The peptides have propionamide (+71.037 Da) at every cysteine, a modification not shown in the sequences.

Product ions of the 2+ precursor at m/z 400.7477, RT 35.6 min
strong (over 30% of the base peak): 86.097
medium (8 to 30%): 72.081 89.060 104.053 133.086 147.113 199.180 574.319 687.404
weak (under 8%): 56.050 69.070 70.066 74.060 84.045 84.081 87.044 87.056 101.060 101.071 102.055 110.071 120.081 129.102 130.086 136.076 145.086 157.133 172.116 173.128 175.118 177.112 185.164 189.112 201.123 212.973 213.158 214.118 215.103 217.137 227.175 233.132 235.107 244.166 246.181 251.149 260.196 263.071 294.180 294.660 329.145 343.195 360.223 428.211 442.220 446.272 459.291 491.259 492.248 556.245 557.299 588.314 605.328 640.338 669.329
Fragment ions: 147.113 -> y1 | 246.181 -> y2 | 360.223 -> y3 | 459.291 -> y4 | 574.319 -> y5 | 687.404 -> y6 | 227.175 -> b2 | 129.102 -> y1-H2O | 130.086 -> y1-NH3 | 343.195 -> y3-NH3 | 199.180 -> a2 | 214.118 -> internal-VN | 215.103 -> internal-DV | 329.145 -> internal-DVN | 428.211 -> internal-DVNV | 72.081 -> immonium V | 84.081 -> immonium K-NH3 | 86.097 -> immonium L/I | 87.056 -> immonium N
Candidate: ILDVNVK
Reliability: near certain, 99%
Modified residues: none | Formula: C36H65N9O11 | Taxon: Bos taurus | Observed mass: 799.481 Da

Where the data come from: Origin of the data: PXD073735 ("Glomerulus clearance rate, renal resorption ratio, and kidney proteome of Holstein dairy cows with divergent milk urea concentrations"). In terms of species, the sample is from Bos taurus. Recorded for this sample: strain: German Holstein; material: kidney cortex and medulla; medium: total mixed ration, 15% crude protein. The digestion used trypsin. Measurements were performed with Q Exactive HF as the instrument.